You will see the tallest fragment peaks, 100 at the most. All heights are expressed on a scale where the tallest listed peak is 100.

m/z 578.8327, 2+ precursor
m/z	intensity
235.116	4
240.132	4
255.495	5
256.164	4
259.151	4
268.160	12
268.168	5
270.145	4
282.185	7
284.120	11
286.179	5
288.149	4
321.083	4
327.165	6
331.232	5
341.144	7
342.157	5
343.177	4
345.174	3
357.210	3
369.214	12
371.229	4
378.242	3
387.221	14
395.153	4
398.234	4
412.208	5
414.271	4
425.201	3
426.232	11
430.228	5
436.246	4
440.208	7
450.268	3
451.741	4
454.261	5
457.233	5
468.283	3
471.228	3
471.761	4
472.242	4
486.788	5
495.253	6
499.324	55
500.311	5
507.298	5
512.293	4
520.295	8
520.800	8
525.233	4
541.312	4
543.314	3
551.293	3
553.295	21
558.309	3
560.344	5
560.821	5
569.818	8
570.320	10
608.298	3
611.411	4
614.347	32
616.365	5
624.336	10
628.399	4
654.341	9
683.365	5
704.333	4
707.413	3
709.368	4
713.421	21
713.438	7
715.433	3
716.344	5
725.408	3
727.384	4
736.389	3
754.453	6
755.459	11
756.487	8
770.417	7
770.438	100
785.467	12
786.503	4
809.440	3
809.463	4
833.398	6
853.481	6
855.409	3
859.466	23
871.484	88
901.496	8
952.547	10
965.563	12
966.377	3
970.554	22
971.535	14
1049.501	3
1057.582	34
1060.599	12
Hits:
1) VSVTGVDPAIAK | 0.99
PTMs: none
Calculated monoisotopic mass: 1155.6499 Da
Error: +0.8 ppm
Explained intensity: 53%
Bond coverage: 8 of 11
Interpreted peaks: 256.16 internal-AIA, 268.17 b3-H2O, 284.12 internal-DPA, 286.18 b3, 331.23 y3, 345.17 internal-SVTG, 357.21 y7^2, 369.21 b4-H2O, 387.22 b4, 426.23 b5-H2O, 436.25 y9^2, 499.32 y5, 520.30 y11-H2O^2, 520.80 y11-H2O^2+i, 543.31 b6, 569.82 precursor-H2O^2, 570.32 precursor-NH3^2, 614.35 y6, 713.42 y7, 770.44 y8, 853.48 y9-H2O, 871.48 y9, 952.55 y10-H2O, 970.55 y10, 1057.58 y11

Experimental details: Material from Caulobacter vibrioides NA1000 was analysed. Experimental condition: strain: NA1000; medium: PYE. Digested with trypsin. Spectra were acquired on timsTOF Pro.